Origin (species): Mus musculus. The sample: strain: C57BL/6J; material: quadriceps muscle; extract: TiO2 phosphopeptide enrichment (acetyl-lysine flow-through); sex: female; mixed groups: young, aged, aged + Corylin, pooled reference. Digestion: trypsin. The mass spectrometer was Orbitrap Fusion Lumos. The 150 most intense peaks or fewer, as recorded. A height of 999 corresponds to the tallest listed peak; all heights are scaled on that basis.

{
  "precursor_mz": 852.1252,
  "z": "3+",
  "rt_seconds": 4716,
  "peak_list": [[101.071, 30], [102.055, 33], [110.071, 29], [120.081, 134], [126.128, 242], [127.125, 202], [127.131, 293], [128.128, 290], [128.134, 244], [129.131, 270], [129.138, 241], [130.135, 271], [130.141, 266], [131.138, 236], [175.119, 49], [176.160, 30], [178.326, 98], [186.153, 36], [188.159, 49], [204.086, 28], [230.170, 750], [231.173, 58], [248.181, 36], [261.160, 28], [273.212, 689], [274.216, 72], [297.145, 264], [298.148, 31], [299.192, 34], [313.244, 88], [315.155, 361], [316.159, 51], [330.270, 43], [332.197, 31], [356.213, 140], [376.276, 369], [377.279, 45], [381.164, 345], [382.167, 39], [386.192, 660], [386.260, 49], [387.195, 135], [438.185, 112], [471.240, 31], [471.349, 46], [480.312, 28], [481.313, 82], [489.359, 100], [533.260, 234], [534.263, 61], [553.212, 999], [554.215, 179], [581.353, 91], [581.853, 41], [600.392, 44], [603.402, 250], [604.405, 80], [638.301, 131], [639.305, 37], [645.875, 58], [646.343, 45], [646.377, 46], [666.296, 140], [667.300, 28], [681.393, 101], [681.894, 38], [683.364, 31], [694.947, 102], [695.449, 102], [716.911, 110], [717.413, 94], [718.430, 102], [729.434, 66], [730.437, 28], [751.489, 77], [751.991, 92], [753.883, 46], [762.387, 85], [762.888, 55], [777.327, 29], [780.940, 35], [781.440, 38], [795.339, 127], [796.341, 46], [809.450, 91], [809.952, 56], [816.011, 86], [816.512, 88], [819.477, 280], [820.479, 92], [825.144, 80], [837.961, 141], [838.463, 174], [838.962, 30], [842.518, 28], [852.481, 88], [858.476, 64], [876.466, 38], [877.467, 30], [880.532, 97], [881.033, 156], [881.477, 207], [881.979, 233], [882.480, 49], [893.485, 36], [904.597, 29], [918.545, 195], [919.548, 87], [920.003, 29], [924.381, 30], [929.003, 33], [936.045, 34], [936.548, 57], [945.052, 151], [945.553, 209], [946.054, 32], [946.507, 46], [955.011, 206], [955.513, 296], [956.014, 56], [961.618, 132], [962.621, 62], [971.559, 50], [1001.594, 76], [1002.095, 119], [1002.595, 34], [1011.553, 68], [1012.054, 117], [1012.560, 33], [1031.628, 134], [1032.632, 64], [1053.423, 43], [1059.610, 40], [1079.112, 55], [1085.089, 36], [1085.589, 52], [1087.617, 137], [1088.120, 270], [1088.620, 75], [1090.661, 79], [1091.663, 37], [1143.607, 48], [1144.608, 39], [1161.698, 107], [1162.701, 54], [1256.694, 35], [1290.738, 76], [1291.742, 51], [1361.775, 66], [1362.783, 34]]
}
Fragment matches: y1 (376.28) | y2 (489.36) | y3 (603.40) | b1 (381.16) | b2 (438.19) | b3 (553.21) | b4 (666.30) | b5 (795.34) | b6 (924.38) | b7 (1053.42) | b9^2+ (762.39) | y2-H2O (471.35) | b5-H2O (777.33) | a4 (638.30) | int(ELK(tmt)) (600.39) | int(EELK(tmt)) (729.43) | Imm-E (102.06) | cleaved tag (230.17) | reporter (126.13) | reporter (127.13) | reporter (127.13) | reporter (128.13) | reporter (128.13) | reporter (129.13) | reporter (129.14) | reporter (130.14) | reporter (130.14) | reporter (131.14) | cleaved tag M+1 (231.17) | y1 M+1 (377.28) | b1 M+1 (382.17) | b3 M+1 (554.22) | y3 M+1 (604.41) | a4 M+1 (639.31) | b4 M+1 (667.30) | int(EELK(tmt)) M+1 (730.44) | b9^2+ M+1 (762.89) | b5 M+1 (796.34)
Peptide call: (tmt)-C(triox)GDLEEELK(tmt)NVTNNLK(tmt), 0.90
Theoretical neutral mass: 2553.3565 Da
Cleavages seen: 11 of 15
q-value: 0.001
Protein match: Tropomyosin alpha-4 chain (Tpm4, Q6IRU2)
Taxon: Mus musculus
Measured neutral mass: 2553.354 Da
Residues the ladder does not order: L8-K9, N10-N13